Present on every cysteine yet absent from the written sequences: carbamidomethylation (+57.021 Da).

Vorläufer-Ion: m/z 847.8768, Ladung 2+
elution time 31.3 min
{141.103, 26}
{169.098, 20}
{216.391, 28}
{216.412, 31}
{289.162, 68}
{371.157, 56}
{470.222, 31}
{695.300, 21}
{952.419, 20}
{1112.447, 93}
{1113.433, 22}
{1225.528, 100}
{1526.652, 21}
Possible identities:
1) PASDVICQEYQDNR (confidence 0.99)
PTMs: only the fixed ones | Mass error: +1.4 ppm | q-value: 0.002 | Measured neutral mass: 1693.739 Da
Fragment matches:
1225.53: y9
1112.45: y8
289.16: y2
371.16: b4
470.22: b5
141.10: a2
1526.65: y12
169.10: b2
952.42: y7

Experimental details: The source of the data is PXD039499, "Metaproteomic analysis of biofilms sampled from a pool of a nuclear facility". Sample details: organism: biofilm bacterial community (Sphingomonas, Caulobacter, Acidovorax); material: biofilm scraped from pool wall; setting: storage pool for radioactive materials in a nuclear facility. Proteins were cut into peptides with trypsin. Measurements were performed with Q Exactive HF as the instrument.